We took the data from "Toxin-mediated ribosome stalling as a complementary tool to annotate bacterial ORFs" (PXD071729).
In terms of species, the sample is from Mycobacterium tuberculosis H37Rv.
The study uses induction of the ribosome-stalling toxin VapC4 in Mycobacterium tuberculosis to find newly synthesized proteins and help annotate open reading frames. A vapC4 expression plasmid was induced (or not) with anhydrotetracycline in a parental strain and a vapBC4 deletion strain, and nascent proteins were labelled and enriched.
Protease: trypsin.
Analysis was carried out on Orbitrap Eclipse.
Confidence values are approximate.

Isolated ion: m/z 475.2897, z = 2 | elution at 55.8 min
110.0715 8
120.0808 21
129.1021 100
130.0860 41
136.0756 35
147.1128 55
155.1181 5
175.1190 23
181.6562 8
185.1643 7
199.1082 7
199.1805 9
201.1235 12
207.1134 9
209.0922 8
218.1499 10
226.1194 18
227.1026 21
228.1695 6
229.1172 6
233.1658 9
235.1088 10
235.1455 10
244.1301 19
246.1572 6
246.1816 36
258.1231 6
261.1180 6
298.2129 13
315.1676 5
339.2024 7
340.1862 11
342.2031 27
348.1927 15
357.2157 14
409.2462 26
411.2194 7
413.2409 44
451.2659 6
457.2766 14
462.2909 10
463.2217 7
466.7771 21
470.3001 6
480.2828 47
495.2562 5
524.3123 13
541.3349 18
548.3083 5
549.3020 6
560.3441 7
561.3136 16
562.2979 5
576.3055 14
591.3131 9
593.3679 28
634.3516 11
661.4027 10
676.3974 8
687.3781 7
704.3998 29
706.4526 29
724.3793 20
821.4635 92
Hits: {"KDIIAYVK": "99%"}
Elemental formula: C45H76N10O12
Explained intensity: 64%
Backbone bonds with an ion: 6 of 7
From protein: Cytochrome bc1 complex cytochrome c subunit (qcrC, P9WP35)
Residues: 229-236
Neutral mass: 948.565 Da
Order taken from the database: K1-D2
Annotated peaks:
y1-H2O 129.1021
y1-NH3 130.0860
Imm-Y 136.0756
y1 147.1128
internal DI-CO 201.1235
internal AY-CO 207.1134
b2-H2O 226.1194
b2-NH3 227.1026
y2-H2O 228.1695
internal DI 229.1172
internal AY 235.1088
b2 244.1301
y2 246.1816
internal IIA 298.2129
b3-H2O 339.2024
b3-NH3 340.1862
internal DII 342.2031
internal IAY 348.1927
b3 357.2157
y3 409.2462
internal DIIA 413.2409
p-NH3^2 466.7771
b4 470.3001
y4 480.2828
b5-NH3 524.3123
b5 541.3349
y5 593.3679
b6-NH3 687.3781
b6 704.3998
y6 706.4526